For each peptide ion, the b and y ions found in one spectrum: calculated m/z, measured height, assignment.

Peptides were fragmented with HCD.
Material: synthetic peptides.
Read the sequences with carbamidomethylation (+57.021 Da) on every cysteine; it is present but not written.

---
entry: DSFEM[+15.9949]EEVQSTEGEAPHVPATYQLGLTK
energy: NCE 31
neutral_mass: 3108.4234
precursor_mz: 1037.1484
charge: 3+
mz: [147.113,203.066,248.160,350.135,418.266,479.177,531.350,626.213,712.898,748.417,755.255,822.472,841.449,884.298,905.970,956.494,1000.010,1064.039,1091.609,1113.574,1190.678,1242.616,1380.655,1424.790]
rel: [0.03,0.04,0.14,0.03,0.14,0.12,0.12,0.04,0.04,0.04,0.05,0.04,0.04,0.04,0.03,0.05,0.18,0.13,1.00,0.05,0.13,0.04,0.04,0.22]
label: ["y1","b2","y2","b3","y4","b4","y5","b5","y13++","y14++","b6","y7","y16++","b7","y17++","y18++","y19++","y20++","y10","y21++","y11","y23++","y25++","y13"]

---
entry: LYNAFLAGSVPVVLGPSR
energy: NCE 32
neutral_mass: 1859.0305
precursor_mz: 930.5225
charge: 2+
mz: [175.119,277.155,359.204,391.198,416.225,462.235,529.309,609.303,628.378,722.387,727.446,793.424,824.499,850.446,923.567,1010.599,1067.621,1138.658,1251.742,1398.810,1469.848,1583.890]
rel: [0.03,0.09,0.03,0.21,0.17,0.14,0.11,0.08,0.06,0.04,0.01,0.02,0.68,0.01,0.16,0.20,0.94,1.00,0.58,0.28,0.09,0.03]
label: ["y1","b2","y3","b3","y4","b4","y5","b5","y6","b6","y7","b7","y8","b8","y9","y10","y11","y12","y13","y14","y15","y16"]

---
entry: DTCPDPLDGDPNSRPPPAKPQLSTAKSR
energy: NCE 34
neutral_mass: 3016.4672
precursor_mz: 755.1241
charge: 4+
mz: [175.119,217.082,262.151,377.113,390.246,445.756,461.283,474.165,494.283,558.330,562.331,589.192,642.375,644.697,649.363,683.040,690.902,702.047,739.428,740.389,762.447,778.084,810.435,848.777,881.128,890.505,918.016,934.471,966.542,987.558,1024.056,1052.567,1110.080,1115.653,1166.622,1215.148,1272.662,1283.743,1314.622,1477.849]
rel: [0.10,0.12,0.03,0.17,0.02,0.04,0.04,0.01,0.72,0.06,0.08,0.01,0.03,0.56,0.25,0.02,0.06,0.14,0.17,0.24,0.26,0.13,0.88,0.13,0.14,0.11,0.02,0.03,1.00,0.58,0.03,0.24,0.29,0.02,0.10,0.14,0.03,0.03,0.02,0.05]
label: ["y1","b2","y2","b3","y3","y8++","y4","b4","y9++","y10++","y5","b5","y12++","y18+++","y6","y19+++","y13++","y20+++","y14++","y21+++","y7","y22+++","y23+++","y24+++","y25+++","y8","y17++","y26+++","y18++","y9","y19++","y20++","y21++","y10","y22++","y23++","y24++","y12","b25++","y14"]